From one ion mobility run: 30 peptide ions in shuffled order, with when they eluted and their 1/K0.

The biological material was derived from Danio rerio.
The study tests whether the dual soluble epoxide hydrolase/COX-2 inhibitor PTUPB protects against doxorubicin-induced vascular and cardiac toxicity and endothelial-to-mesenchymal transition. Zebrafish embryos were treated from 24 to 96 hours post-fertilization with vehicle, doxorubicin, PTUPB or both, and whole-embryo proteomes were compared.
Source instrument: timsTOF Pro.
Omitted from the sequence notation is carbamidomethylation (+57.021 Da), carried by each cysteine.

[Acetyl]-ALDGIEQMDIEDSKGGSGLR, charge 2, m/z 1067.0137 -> 1/K0 1.177, RT 61.2 min
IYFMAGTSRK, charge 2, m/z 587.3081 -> 1/K0 0.903, RT 30.0 min
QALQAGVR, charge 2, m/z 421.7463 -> 1/K0 0.743, RT 21.4 min
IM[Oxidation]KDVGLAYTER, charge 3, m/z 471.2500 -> 1/K0 0.780, RT 27.5 min
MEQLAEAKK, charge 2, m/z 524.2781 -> 1/K0 0.833, RT 19.7 min
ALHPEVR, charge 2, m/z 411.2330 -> 1/K0 0.802, RT 61.7 min
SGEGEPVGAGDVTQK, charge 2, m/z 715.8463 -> 1/K0 0.928, RT 23.1 min
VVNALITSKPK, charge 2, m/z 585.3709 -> 1/K0 0.926, RT 26.8 min
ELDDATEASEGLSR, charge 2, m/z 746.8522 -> 1/K0 0.945, RT 40.8 min
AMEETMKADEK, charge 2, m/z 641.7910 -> 1/K0 0.904, RT 19.9 min
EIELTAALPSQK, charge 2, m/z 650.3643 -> 1/K0 0.909, RT 57.2 min
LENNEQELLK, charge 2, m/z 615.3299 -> 1/K0 0.921, RT 28.8 min
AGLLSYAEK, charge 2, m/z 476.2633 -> 1/K0 0.779, RT 33.9 min
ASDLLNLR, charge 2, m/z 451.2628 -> 1/K0 0.783, RT 36.3 min
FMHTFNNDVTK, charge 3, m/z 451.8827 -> 1/K0 0.719, RT 28.5 min
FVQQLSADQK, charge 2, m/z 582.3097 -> 1/K0 0.878, RT 25.6 min
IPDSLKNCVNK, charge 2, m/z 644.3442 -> 1/K0 0.944, RT 24.6 min
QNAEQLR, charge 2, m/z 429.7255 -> 1/K0 0.757, RT 17.1 min
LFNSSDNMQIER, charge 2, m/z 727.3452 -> 1/K0 0.961, RT 54.3 min
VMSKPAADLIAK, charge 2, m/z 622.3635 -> 1/K0 0.913, RT 29.4 min
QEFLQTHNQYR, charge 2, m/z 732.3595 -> 1/K0 0.958, RT 26.1 min
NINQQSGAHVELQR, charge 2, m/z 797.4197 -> 1/K0 1.031, RT 24.3 min
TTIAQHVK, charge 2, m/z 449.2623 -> 1/K0 0.806, RT 18.1 min
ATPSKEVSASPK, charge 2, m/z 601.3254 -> 1/K0 0.901, RT 18.0 min
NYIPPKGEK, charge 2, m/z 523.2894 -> 1/K0 0.845, RT 19.1 min
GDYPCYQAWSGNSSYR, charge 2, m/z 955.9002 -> 1/K0 1.075, RT 50.8 min
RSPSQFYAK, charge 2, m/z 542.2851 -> 1/K0 0.852, RT 21.8 min
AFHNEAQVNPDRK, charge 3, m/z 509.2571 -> 1/K0 0.778, RT 19.8 min
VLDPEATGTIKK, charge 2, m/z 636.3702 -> 1/K0 0.925, RT 25.7 min
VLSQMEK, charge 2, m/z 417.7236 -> 1/K0 0.738, RT 21.4 min